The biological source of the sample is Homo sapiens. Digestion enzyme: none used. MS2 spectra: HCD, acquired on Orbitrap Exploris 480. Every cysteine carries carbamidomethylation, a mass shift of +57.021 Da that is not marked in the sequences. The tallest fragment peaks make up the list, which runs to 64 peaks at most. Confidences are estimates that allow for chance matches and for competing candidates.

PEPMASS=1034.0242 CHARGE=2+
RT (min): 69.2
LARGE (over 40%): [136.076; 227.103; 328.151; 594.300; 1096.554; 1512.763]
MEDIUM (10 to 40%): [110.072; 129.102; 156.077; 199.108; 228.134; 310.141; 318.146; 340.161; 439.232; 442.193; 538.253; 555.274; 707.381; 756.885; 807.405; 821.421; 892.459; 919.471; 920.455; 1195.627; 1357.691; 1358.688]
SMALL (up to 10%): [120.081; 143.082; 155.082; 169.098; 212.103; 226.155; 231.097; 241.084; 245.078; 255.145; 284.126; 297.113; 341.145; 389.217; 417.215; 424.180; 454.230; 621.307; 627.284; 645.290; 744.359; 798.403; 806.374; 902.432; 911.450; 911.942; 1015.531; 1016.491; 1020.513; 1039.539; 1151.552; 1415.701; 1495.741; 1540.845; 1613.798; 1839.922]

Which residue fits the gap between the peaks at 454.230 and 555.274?
With a residue mass of 101.048, threonine (T) matches the gap of 101.044.

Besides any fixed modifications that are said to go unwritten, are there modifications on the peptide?
No modifications to list.

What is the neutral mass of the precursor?
A neutral mass of 2066.034 Da follows from (m/z − 1.00728) × 2.

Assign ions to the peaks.
156.077 → y(1)
255.145 → y(2)
594.300 → y(5)
707.381 → y(6)
821.421 → y(7)
892.459 → y(8)
1039.539 → y(9)
1096.554 → y(10)
1195.627 → y(11)
1358.688 → y(12)
1415.701 → y(13)
1512.763 → y(14)
756.885 → y(14)(2+)
1613.798 → y(15)
807.405 → y(15)(2+)
1839.922 → y(17)
920.455 → y(17)(2+)
228.134 → b(2)
454.230 → b(4)
555.274 → b(5)
1495.741 → y(14)-NH3
798.403 → y(15)-H2O(2+)
911.450 → y(17)-H2O(2+)
911.942 → y(17)-NH3(2+)
538.253 → b(5)-NH3
155.082 → internal-PG
199.108 → internal-TP
212.103 → internal-NP
227.103 → internal-PE
231.097 → internal-ET
310.141 → internal-PET-H2O
318.146 → internal-PGY
328.151 → internal-PET
340.161 → internal-PNQ
341.145 → internal-NPE
417.215 → internal-PGYV
439.232 → internal-NLPN
442.193 → internal-NPET
621.307 → internal-PGYVGF
645.290 → internal-PETPGY
110.072 → imm H
120.081 → imm F
136.076 → imm Y

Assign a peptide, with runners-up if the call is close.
{"INPETPGYVGFANLPNQVH": "99%"}

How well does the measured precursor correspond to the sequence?
Error +5.7 ppm vs. calculated m/z 1034.0183.